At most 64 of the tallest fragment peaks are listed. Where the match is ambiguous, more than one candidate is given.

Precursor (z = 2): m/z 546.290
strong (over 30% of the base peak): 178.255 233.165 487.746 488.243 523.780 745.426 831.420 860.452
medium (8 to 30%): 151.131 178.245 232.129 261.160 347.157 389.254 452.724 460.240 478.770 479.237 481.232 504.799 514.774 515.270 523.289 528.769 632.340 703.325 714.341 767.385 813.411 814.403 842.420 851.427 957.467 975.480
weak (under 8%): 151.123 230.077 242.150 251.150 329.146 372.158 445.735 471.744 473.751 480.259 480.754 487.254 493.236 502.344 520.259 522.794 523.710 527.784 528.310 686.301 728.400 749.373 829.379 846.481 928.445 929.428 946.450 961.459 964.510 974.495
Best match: FLKNELDNV (0.99)
PTMs: none; Explained intensity: 48%; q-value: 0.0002; From protein: E3 ubiquitin-protein ligase TRAIP (TRAIP, Q9BWF2); Residues: 78-86; Species: Homo sapiens; Precursor neutral mass: 1090.565 Da; Residues whose order the peaks leave open: F1-L2, N4-E5
Fragment annotation: DN internal at 230.077, y_2+ at 232.129, a_2+ at 233.165, b_2+ at 261.160, y_3-H2O+ at 329.146, y_3+ at 347.157, b_3+ at 389.254, y_4+ at 460.240, b_8-NH3++ at 479.237, b_8++ at 487.746, b_5+ at 632.340, y_6-NH3+ at 686.301, y_6+ at 703.325, b_6-NH3+ at 728.400, b_6+ at 745.426, y_7-H2O+ at 813.411, y_7+ at 831.420, b_7+ at 860.452, b_8-NH3+ at 957.467, b_8+ at 974.495

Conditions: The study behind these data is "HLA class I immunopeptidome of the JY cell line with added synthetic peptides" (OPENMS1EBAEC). The sample was taken from Homo sapiens. Recorded for this sample: strain: JY cell line. These peptides were analyzed without prior protease digestion. Fragmentation method: CID.